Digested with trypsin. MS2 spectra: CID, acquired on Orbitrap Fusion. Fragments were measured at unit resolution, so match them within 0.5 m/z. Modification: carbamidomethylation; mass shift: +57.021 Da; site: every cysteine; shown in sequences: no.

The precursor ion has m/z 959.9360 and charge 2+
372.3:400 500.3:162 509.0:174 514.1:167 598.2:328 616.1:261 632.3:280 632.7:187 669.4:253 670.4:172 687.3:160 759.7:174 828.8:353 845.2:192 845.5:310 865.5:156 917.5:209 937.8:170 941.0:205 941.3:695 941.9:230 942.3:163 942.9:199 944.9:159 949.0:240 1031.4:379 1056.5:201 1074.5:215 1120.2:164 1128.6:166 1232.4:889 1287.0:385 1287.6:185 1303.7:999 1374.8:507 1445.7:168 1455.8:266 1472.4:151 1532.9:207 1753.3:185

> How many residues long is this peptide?
Peptide length = 19 residues.

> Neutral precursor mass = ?
The expression (m/z − 1.00728) × 2 evaluates to 1917.857 Da.

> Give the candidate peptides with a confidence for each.
1) EQESAAASNSVNVNANADK	confident

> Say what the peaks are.
500.3 = y5-H2O, 598.2 = b6-H2O, 616.1 = b6, 632.3 = y6, 669.4 = b7-H2O, 687.3 = b7, 845.5 = y8, 1031.4 = y10, 1056.5 = b11-H2O, 1074.5 = b11, 1128.6 = y11-NH3, 1232.4 = y12, 1287.6 = b13, 1303.7 = y13, 1374.8 = y14, 1445.7 = y15, 1455.8 = b15-NH3, 1532.9 = y16

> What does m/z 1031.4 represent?
The ion y10 gives the peak at m/z 1031.4; it corresponds to the last 10 residues (SVNVNANADK), charge 1+.

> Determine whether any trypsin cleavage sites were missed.
No missed cleavages.